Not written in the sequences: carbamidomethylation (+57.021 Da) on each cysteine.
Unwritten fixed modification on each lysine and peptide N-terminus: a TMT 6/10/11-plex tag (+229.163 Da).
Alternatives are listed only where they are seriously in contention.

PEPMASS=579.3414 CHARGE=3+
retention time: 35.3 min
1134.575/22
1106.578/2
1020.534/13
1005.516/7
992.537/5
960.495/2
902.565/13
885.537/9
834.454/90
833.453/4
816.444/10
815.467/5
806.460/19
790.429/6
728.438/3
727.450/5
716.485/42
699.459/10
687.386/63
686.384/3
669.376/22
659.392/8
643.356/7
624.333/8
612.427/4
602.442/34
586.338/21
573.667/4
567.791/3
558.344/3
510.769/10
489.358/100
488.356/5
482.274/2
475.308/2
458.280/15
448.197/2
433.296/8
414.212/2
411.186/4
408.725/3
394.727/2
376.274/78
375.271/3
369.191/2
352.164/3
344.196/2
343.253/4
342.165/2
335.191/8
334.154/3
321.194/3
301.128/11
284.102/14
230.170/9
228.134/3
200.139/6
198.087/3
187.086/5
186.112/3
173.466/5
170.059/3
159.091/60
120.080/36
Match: LDQTFWNLLK (firm)
Modified residues: only the fixed ones | Mass error: -2.9 ppm | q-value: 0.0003 | Protein: Glucanase (CTHT_0042000, G0SAE6) | Residues: 51-60 | Taxon: Chaetomium thermophilum | Neutral mass: 1735.002 Da | Residues the ladder does not order: none
Labelled peaks:
- y1, 376.274
- y2, 489.358
- y3, 602.442
- y4, 716.485
- y5, 902.565
- b1, 343.253
- b2, 458.280
- b3, 586.338
- b4, 687.386
- b5, 834.454
- b6, 1020.534
- b7, 1134.575
- y4-17, 699.459
- y5-17, 885.537
- b4-18, 669.376
- b5-18, 816.444
- a3, 558.344
- a4, 659.392
- a5, 806.460
- a6, 992.537
- a7, 1106.578
- prec-17^3, 573.667
- NL-28 internal, 200.139
- NL internal, 228.134
- WN internal, 301.128
- FW internal, 334.154
- WNL internal, 414.212
- FWN internal, 448.197
- F immonium, 120.080
- W immonium, 159.091
- intact tag, 230.170

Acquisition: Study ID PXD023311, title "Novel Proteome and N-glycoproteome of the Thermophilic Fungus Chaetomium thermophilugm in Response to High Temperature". The sample material stems from Thermochaetoides thermophila. The sample: strain: CGMCC 3.17990; material: mycelium; medium: CCM medium; time: 3 days growth; temperature: 30, 50 and 55 °C mixed in one TMT set; fraction: 8. The proteins underwent trypsin digestion. Instrument = Q Exactive Plus; fragmentation = HCD.